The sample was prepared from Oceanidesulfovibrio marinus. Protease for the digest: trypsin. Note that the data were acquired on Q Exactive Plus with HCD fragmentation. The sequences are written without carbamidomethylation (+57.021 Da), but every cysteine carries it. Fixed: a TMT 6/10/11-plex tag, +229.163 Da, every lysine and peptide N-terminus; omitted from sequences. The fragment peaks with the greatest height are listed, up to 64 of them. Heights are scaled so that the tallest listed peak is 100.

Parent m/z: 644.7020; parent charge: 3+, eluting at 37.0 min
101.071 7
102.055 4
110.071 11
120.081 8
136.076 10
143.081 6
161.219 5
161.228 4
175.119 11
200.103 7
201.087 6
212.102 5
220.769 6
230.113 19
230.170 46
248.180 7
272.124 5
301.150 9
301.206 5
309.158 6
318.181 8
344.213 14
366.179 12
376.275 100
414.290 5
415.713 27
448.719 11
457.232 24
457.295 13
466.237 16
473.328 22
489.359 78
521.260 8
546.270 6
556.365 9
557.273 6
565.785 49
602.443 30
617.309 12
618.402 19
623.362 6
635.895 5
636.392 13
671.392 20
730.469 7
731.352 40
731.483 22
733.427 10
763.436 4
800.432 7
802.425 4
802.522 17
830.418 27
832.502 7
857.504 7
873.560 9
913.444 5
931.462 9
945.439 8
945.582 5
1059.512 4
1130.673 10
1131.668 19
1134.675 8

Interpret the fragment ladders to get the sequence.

Precursor: m/z 644.7020; charge: 3+; neutral mass: 1931.084 Da.

Take water plus a proton (19.018) as the start and read the y series from the C-terminus:
y1 376.275: +357.257 = K(+229.16)
y2 489.359: +113.084 = L/I
y3 602.443: +113.084 = L/I
y4 731.483: +129.040 = E
y5 802.522: +71.039 = A
y6 873.560: +71.038 = A
Gap between the last y ion and the whole peptide (MH+): 1058.53 = residues not identified by this step

Beginning at a proton (1.007), read the b ions from the N-terminus:
b? 546.270: +545.263 = residues not identified by this step
b? 617.309: +71.039 = A
b? 731.352: +114.043 = N
b? 830.418: +99.066 = V
b? 931.462: +101.044 = T

b 931.462 plus y 873.560 differs from the neutral mass plus two protons by 128.08 = Q

Combined: [545.263 Da]ANVTQAAELLK. These steps give only the mass of each gap. Each L may be isoleucine.

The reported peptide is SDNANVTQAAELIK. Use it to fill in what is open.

[+229.1629]-SDN accounts for the 545.263 gap (calc. 545.265).
Total: 1931.073 Da calculated, 1931.084 Da from the precursor.

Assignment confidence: confident
Fragment annotation:
y_1	376.275
y_2	489.359
y_3	602.443
y_4	731.483
y_5	802.522
y_6	873.560
b_3	546.270
b_4	617.309
b_5	731.352
b_6	830.418
b_7	931.462
a_6	802.425
int AAE	272.124
int TQA	301.150
immonium Q	101.071
immonium E	102.055
intact tag	230.170
Further peaks fit a co-eluting peptide: NLVDELK [z=2] - b_2 457.295, b_3 556.365, y_3 618.402, b_4 671.392, y_4 733.427, b_5 800.432, y_5 832.502, y_6 945.582